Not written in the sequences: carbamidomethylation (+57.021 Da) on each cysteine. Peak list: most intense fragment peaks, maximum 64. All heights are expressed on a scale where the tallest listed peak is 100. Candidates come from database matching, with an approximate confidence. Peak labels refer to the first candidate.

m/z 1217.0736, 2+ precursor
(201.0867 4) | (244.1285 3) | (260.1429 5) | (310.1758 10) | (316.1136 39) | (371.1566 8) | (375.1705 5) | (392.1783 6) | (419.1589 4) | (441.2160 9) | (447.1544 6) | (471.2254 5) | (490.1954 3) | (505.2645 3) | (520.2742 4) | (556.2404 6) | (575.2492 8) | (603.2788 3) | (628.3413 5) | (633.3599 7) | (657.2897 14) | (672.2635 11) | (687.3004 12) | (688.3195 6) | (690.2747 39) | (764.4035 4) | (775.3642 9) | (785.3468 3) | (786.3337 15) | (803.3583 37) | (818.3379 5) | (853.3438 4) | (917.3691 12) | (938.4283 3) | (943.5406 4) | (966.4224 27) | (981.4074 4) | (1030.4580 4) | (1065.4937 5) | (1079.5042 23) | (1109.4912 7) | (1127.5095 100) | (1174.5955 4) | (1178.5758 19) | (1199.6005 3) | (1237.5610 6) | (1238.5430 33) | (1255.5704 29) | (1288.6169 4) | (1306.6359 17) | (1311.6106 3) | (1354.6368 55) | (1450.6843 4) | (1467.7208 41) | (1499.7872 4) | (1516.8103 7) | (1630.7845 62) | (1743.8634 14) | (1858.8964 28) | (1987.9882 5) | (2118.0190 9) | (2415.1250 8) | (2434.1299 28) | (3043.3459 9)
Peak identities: 310.1758 is y2 | 441.2160 is y3 | 556.2404 is y4 | 657.2897 is y5 | 786.3337 is y6 | 917.3691 is y7 | 1030.4580 is y8 | 1127.5095 is y9 | 1255.5704 is y10 | 1354.6368 is y11 | 1467.7208 is y12 | 1630.7845 is y13 | 1743.8634 is y14 | 1858.8964 is y15 | 2118.0190 is y17 | 201.0867 is b2 | 316.1136 is b3 | 447.1544 is b4 | 575.2492 is b5 | 690.2747 is b6 | 803.3583 is b7 | 966.4224 is b8 | 1079.5042 is b9 | 1178.5758 is b10 | 1306.6359 is b11 | 1109.4912 is y9-H2O | 1237.5610 is y10-H2O | 1238.5430 is y10-NH3 | 1450.6843 is y12-NH3 | 672.2635 is b6-H2O | 785.3468 is b7-H2O | 1288.6169 is b11-H2O | 419.1589 is a4 | 775.3642 is a7 | 938.4283 is a8 | 244.1285 is internal KD | 260.1429 is internal MK | 375.1705 is internal DMK | 392.1783 is internal DIY | 471.2254 is internal PLME | 490.1954 is internal DMKD | 505.2645 is internal DIYI | 520.2742 is internal KDIY | 687.3004 is internal PLMETD
Candidate: AEDMKDIYIVQPLMETDMYK [secure, 99%]
Modifications: none
Error: +0.5 ppm
Share of listed intensity explained: 86%
Bond coverage: 17 of 19
From protein: Mitogen-activated protein kinase (NEMVEDRAFT_v1g116697, A7SFQ0)

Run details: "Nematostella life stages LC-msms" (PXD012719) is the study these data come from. The sample was taken from Nematostella vectensis. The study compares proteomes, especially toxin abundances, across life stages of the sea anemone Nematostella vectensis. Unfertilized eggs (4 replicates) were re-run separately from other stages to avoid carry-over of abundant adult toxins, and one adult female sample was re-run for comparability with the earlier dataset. The peptides result from digestion with trypsin. The peptides were measured on Q Exactive. Fragment m/z values are singly charged equivalents where a charge could be assigned, and as recorded otherwise.